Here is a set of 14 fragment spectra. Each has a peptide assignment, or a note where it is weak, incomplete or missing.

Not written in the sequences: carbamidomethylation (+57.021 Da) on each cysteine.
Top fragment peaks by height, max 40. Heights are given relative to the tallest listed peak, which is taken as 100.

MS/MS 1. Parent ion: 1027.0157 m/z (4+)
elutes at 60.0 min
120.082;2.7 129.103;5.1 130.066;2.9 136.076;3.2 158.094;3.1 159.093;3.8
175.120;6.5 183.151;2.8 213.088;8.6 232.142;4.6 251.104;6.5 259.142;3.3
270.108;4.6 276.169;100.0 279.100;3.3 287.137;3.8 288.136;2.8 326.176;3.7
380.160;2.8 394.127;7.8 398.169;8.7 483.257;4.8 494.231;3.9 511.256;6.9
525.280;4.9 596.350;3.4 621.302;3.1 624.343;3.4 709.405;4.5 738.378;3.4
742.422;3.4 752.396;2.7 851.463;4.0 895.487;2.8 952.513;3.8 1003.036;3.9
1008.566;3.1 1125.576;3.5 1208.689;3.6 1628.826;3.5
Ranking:
  LPDGQLQVTWEDSTTGKEDTGTFDTVLWAIGRVPDTR, good, 90%
Calculated mass: 4104.0076 Da | Precursor error: +6.3 ppm | Taxon: Homo sapiens
What each peak is:
- y2, 276.17
- int(PDGQ), 398.17
- int(PD), 213.09
- b5, 511.26
- y1, 175.12
- a5, 483.26
- int(PDG), 270.11
- b8, 851.46
- y18++, 1003.04
- b5-NH3, 494.23
- immonium W, 159.09
- b9, 952.51
- b3, 326.18
- y13++, 742.42
- b6, 624.34
- y2-NH3, 259.14
- y1-NH3, 158.09
- int(TW), 288.14
- a2, 183.15
- immonium F, 120.08
- b7, 752.40

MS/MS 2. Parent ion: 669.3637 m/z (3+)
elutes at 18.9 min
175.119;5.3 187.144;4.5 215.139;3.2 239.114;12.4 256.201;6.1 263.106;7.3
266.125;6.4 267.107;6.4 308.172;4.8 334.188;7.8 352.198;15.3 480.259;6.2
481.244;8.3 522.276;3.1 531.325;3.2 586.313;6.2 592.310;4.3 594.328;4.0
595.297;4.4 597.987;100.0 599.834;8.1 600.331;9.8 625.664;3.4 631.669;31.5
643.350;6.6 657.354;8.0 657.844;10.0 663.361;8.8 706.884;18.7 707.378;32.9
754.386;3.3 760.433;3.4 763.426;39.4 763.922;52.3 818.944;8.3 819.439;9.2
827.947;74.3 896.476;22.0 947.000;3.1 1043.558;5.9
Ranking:
  ITHQIVDRPGQ[Deamidated]QTSVIGR, fair, 65%
  ITHQ[Deamidated]IVDRPGQQTSVIGR, speculative, 30%
The peaks do not settle the modification site.
Taxon: Homo sapiens
What each peak is, taking the likeliest candidate:
- y16+++, 597.99
- y15++, 827.95
- y14++, 763.92
- y13++, 707.38
- y17+++, 631.67
- y16++, 896.48
- b3, 352.20
- int(TH), 239.11
- y12++, 657.84
- y11++, 600.33
- y15-NH3++, 819.44
- prec-H2O+++, 663.36
- y15-H2O++, 818.94
- b3-H2O, 334.19
- int(HQ), 266.13
- b4, 480.26
- y10, 1043.56
- y1, 175.12
- y6-NH3++, 308.17
- a2, 187.14
- y7, 760.43
- y5, 531.33
- b2, 215.14
- y10++, 522.28
- y17++, 947.00

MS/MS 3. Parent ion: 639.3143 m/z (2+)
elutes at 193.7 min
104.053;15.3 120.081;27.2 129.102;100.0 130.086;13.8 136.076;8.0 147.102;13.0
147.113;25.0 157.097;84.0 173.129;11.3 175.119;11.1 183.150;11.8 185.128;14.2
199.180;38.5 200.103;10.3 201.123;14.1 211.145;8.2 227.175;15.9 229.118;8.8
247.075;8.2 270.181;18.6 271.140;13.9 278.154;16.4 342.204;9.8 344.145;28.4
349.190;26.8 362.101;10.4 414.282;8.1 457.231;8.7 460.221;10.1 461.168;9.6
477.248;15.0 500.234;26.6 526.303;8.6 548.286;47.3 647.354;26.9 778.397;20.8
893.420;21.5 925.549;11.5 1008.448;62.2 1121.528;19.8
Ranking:
  [Carbamyl]-LIDDMVAQAMK, firm, 99%
Calculated mass: 1276.6155 Da | Precursor error: -1.2 ppm | Taxon: Homo sapiens
What each peak is:
- a1, 129.10
- b1, 157.10
- y9, 1008.45
- y5, 548.29
- int(IDD), 344.15
- y6, 647.35
- y3, 349.19
- b4, 500.23
- y1, 147.11
- y8, 893.42
- y7, 778.40
- y10, 1121.53
- b2, 270.18
- y2, 278.15
- immonium M, 104.05
- y4, 477.25
- int(ID-CO), 201.12
- int(AQA), 271.14
- y1-NH3, 130.09
- int(DDM), 362.10
- int(AQ), 200.10
- y4-NH3, 460.22
- int(DDMV), 461.17
- int(ID), 229.12
- int(DM), 247.08

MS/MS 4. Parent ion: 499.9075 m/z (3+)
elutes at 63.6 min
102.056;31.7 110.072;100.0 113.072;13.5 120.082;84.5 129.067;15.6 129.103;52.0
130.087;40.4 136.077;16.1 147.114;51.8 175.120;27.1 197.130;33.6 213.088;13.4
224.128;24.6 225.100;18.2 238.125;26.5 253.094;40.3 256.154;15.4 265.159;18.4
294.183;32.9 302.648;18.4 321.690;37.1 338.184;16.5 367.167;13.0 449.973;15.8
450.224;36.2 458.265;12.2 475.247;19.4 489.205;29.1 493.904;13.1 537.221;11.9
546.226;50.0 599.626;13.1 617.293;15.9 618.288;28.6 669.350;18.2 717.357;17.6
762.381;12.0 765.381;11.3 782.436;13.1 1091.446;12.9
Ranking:
  HSLHEEEN[Deamidated]NIFK, fair, 65%
  HSLHEEENN[Deamidated]IFK, speculative, 35%
The peaks do not settle the modification site.
Taxon: Homo sapiens
What each peak is, taking the likeliest candidate:
- immonium H, 110.07
- immonium F, 120.08
- y1-H2O, 129.10
- y1, 147.11
- b9++, 546.23
- y1-NH3, 130.09
- y2, 294.18
- immonium E, 102.06
- b8++, 489.21
- b4++, 238.13
- b4, 475.25
- b5++, 302.65
- b2, 225.10
- b3, 338.18
- prec-H2O+++, 493.90
- b6++, 367.17
- b9, 1091.45
- b9-H2O++, 537.22
- y6, 765.38

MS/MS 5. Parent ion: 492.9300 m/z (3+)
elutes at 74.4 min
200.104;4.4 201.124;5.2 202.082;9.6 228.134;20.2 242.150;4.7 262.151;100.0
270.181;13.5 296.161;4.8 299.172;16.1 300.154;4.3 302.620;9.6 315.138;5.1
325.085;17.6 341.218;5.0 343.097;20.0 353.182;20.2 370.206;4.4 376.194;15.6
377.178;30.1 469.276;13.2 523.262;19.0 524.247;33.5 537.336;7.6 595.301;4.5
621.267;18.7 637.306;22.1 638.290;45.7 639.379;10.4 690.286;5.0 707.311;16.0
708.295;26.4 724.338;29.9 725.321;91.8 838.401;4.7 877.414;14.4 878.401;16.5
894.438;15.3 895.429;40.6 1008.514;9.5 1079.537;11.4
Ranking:
  GLVQALGLSNFN[Deamidated]SR, good, 90%
  GLVQALGLSN[Deamidated]FNSR, speculative, 5%
The peaks do not settle the modification site.
Calculated mass: 1475.7732 Da | Precursor error: -3.4 ppm | Taxon: Homo sapiens
What each peak is, taking the likeliest candidate:
- y2, 262.15
- y6, 725.32
- y5, 638.29
- y8, 895.43
- y4, 524.25
- y3, 377.18
- y6-NH3, 708.30
- int(VQ), 228.13
- y5-NH3, 621.27
- y8-NH3, 878.40
- int(VQA), 299.17
- y6-H2O, 707.31
- y8-H2O, 877.41
- b3, 270.18
- b5, 469.28
- y10, 1079.54
- b7, 639.38
- int(SN), 202.08
- y9, 1008.51
- int(LS), 201.12
- int(LVQ), 341.22
- y7, 838.40
- int(ALG), 242.15
- y11-H2O++, 595.30
- int(QA), 200.10
- int(QALG), 370.21

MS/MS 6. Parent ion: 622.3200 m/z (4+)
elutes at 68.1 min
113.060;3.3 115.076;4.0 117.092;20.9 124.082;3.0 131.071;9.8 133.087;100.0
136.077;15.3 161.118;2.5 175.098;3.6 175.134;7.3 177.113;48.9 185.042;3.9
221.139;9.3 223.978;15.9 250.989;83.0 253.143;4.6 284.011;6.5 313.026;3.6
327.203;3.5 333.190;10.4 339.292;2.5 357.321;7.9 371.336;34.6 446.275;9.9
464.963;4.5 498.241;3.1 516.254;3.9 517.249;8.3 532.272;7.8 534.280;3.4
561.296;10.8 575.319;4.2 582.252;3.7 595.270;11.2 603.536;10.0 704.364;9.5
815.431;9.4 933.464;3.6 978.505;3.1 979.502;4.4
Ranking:
  APLLYEQYIGQ[Deamidated]YLTQEELSAR, fair, 75%
  APLLYEQYIGQYLTQ[Deamidated]EELSAR, speculative, 10%
The peaks do not settle the modification site.
Taxon: Homo sapiens
What each peak is, taking the likeliest candidate:
- immonium Y, 136.08
- y3, 333.19
- y4, 446.28
- y6, 704.36
- b7, 815.43
- y5, 575.32
- y8, 933.46
- b8, 978.51

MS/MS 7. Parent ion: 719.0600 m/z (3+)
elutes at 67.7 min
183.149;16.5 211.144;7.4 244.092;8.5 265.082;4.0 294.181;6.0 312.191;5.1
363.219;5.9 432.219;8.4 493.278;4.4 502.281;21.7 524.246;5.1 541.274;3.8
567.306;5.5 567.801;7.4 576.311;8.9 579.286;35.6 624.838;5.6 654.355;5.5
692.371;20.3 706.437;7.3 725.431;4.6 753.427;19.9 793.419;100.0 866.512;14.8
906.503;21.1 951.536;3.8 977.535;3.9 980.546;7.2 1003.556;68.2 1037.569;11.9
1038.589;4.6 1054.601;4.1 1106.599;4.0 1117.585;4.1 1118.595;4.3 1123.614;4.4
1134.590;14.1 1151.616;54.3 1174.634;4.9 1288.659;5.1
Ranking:
  [Acetyl]-AENGKLVINGNPITIFQER, firm, 98%
Calculated mass: 2154.1433 Da | Precursor error: +6.9 ppm | Taxon: Homo sapiens
What each peak is:
- y6, 793.42
- y8, 1003.56
- y4, 579.29
- y8++, 502.28
- y7, 906.50
- y5, 692.37
- int(PI-CO), 183.15
- b11-H2O, 1134.59
- int(EN), 244.09
- y3, 432.22
- b11-H2O++, 567.80
- int(PI), 211.14
- int(PIT-H2O), 294.18
- y11, 1288.66
- int(PIT), 312.19
- b5-H2O, 524.25
- y8-H2O++, 493.28

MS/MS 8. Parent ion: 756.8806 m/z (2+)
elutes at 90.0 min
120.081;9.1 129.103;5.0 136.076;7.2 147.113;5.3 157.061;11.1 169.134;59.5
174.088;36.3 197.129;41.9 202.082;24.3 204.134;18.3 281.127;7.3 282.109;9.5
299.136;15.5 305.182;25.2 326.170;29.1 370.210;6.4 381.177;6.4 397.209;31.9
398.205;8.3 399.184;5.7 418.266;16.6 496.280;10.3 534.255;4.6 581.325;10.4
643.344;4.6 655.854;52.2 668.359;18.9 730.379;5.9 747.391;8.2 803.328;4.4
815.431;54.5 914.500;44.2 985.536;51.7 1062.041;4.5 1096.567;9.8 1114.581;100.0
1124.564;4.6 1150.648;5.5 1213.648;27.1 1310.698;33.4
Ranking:
  NSPVEAVFSYLTGK as its M+1 isotope, good, 90%
Calculated mass: 1510.7668 Da | Taxon: Homo sapiens
What each peak is:
- y10, 1114.58
- int(PV-CO), 169.13
- y7, 815.43
- y12++, 655.85
- y9, 985.54
- y8, 914.50
- int(PV), 197.13
- a2, 174.09
- y12, 1310.70
- int(PVEA), 397.21
- int(PVE), 326.17
- y11, 1213.65
- y3, 305.18
- b2, 202.08
- y6, 668.36
- y2, 204.13
- y4, 418.27
- b3, 299.14
- y5, 581.33
- int(PVEAV), 496.28
- y10-H2O, 1096.57
- b3-NH3, 282.11
- immonium F, 120.08
- b4, 398.21
- prec-H2O++, 747.39
- b3-H2O, 281.13
- immonium Y, 136.08
- a4, 370.21
- b4-NH3, 381.18
- y1, 147.11
- y1-H2O, 129.10
- int(PVEAVF), 643.34

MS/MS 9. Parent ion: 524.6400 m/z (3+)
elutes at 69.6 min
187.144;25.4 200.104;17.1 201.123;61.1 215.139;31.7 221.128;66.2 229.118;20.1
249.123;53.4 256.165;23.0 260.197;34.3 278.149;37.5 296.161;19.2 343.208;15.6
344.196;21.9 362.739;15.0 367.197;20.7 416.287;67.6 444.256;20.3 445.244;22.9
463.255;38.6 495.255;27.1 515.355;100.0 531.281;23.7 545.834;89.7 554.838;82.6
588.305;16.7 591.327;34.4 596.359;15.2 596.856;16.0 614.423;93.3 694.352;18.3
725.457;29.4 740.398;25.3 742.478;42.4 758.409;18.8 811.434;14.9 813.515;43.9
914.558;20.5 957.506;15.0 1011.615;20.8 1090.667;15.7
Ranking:
  FTITPPTAQVVGVLK as its M+1 isotope, good, 90%
Calculated mass: 1569.9130 Da | Taxon: Homo sapiens
What each peak is:
- y5, 515.36
- y6, 614.42
- y11-H2O++, 545.83
- y11++, 554.84
- y4, 416.29
- a2, 221.13
- b2, 249.12
- y8, 813.52
- y7, 742.48
- b4, 463.26
- int(TPP-H2O), 278.15
- y2, 260.20
- int(TI), 215.14
- y7-NH3, 725.46
- int(PPTAQ), 495.26
- int(TI-CO), 187.14
- b7-H2O, 740.40
- int(VVG), 256.17
- b4-H2O, 445.24
- b3-H2O, 344.20
- y10, 1011.62
- int(PPTA), 367.20
- y9, 914.56
- int(TPP), 296.16
- b7, 758.41
- int(AQ), 200.10
- y12-NH3++, 596.86
- y11-H2O, 1090.67
- y12-H2O++, 596.36
- b9, 957.51
- b8-H2O, 811.43

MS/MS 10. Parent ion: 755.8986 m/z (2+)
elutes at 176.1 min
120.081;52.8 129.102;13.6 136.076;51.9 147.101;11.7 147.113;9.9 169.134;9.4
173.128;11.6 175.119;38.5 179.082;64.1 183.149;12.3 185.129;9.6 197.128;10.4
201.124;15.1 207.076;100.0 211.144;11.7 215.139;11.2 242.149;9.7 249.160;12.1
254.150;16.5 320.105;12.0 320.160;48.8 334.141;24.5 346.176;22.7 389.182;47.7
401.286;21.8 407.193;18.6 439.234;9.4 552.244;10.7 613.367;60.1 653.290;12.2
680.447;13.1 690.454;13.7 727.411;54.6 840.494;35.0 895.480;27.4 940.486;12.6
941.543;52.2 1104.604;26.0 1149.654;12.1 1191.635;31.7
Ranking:
  [Carbamyl]-YLSYTLNPDLIR, firm, 99%
Calculated mass: 1509.7827 Da | Precursor error: -0.1 ppm | Taxon: Homo sapiens
What each peak is:
- b1, 207.08
- a1, 179.08
- y5, 613.37
- y6, 727.41
- y8, 941.54
- immonium Y, 136.08
- b2, 320.16
- b3-H2O, 389.18
- y1, 175.12
- y7, 840.49
- y10, 1191.64
- y9, 1104.60
- y3, 401.29
- b3, 407.19
- int(LS), 201.12
- b5-H2O, 653.29
- int(LS-CO), 173.13
- int(TL), 215.14
- b4-H2O, 552.24
- int(TL-H2O), 197.13

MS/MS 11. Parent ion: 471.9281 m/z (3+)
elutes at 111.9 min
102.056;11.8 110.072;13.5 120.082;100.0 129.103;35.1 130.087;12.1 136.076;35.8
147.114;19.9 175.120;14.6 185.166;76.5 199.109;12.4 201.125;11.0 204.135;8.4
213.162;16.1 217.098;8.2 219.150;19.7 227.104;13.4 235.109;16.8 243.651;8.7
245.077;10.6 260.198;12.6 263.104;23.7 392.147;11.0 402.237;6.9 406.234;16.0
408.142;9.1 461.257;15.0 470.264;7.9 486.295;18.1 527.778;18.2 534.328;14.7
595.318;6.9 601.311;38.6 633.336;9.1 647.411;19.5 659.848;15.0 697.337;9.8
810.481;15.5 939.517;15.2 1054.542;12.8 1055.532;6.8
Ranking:
  LVFDEYLKTTGK, firm, 99%
Calculated mass: 1412.7551 Da | Precursor error: +5.2 ppm | Taxon: Homo sapiens
What each peak is:
- immonium F, 120.08
- a2, 185.17
- y10++, 601.31
- immonium Y, 136.08
- y1-H2O, 129.10
- int(FD), 263.10
- y1, 147.11
- y6, 647.41
- y9++, 527.78
- int(FD-CO), 235.11
- b2, 213.16
- y4, 406.23
- y7, 810.48
- y8, 939.52
- y8-H2O++, 461.26
- y5, 534.33
- y9, 1054.54
- y1-NH3, 130.09
- immonium E, 102.06
- int(FDE), 392.15
- int(DE), 245.08
- int(DEY), 408.14
- y2, 204.14
- y8++, 470.26

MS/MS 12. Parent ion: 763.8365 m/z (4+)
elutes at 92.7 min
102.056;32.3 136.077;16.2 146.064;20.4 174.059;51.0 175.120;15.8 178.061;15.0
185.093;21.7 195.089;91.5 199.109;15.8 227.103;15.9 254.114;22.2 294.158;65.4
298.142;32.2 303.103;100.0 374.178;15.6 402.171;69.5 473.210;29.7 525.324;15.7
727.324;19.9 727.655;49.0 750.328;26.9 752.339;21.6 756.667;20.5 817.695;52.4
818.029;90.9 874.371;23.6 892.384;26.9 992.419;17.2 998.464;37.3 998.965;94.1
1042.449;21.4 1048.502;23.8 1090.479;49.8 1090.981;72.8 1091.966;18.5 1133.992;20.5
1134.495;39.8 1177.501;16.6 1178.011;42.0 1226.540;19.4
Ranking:
  [Acetyl]-MEVAEPSSPTEEEEEEEEHSAEPRPR, good, 90%
Calculated mass: 3051.2887 Da | Precursor error: +9.2 ppm | Taxon: Homo sapiens
What each peak is:
- b2, 303.10
- y21+++ isotope, 818.03
- y18++ isotope, 1090.98
- b3, 402.17
- y21+++, 817.70
- b1, 174.06
- y18++, 1090.48
- y18+++ isotope, 727.66
- y20++ isotope, 1178.01
- y19++ isotope, 1134.50
- immonium E, 102.06
- int(AEP), 298.14
- b4, 473.21
- y19++, 1133.99
- a1, 146.06
- y18+++, 727.32
- y20++, 1177.50
- y1, 175.12
- y4, 525.32
- a3, 374.18

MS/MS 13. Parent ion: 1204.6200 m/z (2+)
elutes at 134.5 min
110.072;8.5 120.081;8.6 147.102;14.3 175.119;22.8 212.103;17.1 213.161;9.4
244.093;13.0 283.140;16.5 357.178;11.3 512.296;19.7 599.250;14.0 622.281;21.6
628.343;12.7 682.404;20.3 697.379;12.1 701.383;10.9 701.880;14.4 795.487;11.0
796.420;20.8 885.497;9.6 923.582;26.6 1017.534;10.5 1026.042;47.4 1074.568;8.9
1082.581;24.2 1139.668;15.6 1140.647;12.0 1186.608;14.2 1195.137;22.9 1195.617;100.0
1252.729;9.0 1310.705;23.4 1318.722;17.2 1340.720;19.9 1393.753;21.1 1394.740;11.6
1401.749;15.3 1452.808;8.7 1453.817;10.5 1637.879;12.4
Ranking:
  QDLPNAMNAAEITDKLGLHSLR as its M+1 isotope, good, 90%
Calculated mass: 2406.2325 Da
What each peak is:
- prec-NH3++, 1195.62
- y19++, 1026.04
- y8, 923.58
- y20++, 1082.58
- prec-H2O++, 1195.14
- y1, 175.12
- b6-NH3, 622.28
- y6, 682.40
- y4, 512.30
- int(PN), 212.10
- int(PNA), 283.14
- y10, 1139.67
- b2, 244.09
- y15, 1637.88
- b3, 357.18
- y7, 795.49
- y13 isotope, 1453.82
- y19-NH3++, 1017.53
- y11, 1252.73
- y13, 1452.81
- immonium H, 110.07

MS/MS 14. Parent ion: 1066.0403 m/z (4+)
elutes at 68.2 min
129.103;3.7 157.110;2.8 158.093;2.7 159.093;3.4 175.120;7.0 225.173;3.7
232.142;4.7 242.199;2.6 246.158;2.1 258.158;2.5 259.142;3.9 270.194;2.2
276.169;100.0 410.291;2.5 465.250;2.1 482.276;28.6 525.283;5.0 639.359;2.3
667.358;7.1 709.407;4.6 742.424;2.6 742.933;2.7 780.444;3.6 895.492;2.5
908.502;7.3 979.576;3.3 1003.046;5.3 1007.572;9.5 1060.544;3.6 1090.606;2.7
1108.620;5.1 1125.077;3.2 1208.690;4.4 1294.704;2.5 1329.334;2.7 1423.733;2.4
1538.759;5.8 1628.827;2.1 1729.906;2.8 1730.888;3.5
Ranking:
  RLPDGQLQVTWEDSTTGKEDTGTFDTVLWAIGRVPDTR, good, 90%
Calculated mass: 4260.1087 Da | Precursor error: +5.5 ppm | Taxon: Homo sapiens
What each peak is:
- y2, 276.17
- b4, 482.28
- b9, 1007.57
- b8, 908.50
- b6, 667.36
- y1, 175.12
- b13, 1538.76
- y18++, 1003.05
- b10, 1108.62
- y2-NH3, 259.14
- y19++, 1060.54
- b7, 780.44
- immonium W, 159.09
- a9, 979.58
- y20++, 1125.08
- y1-H2O, 157.11
- b36+++, 1329.33
- y13++ isotope, 742.93
- y1-NH3, 158.09
- b10-H2O, 1090.61
- a2, 242.20
- y13++, 742.42
- b11, 1294.70
- y2-H2O, 258.16
- b12, 1423.73
- a6, 639.36
- b2, 270.19
- b4-NH3, 465.25

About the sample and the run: Source species: Homo sapiens. The peptides come from proteins digested with trypsin. Fragmentation method: HCD.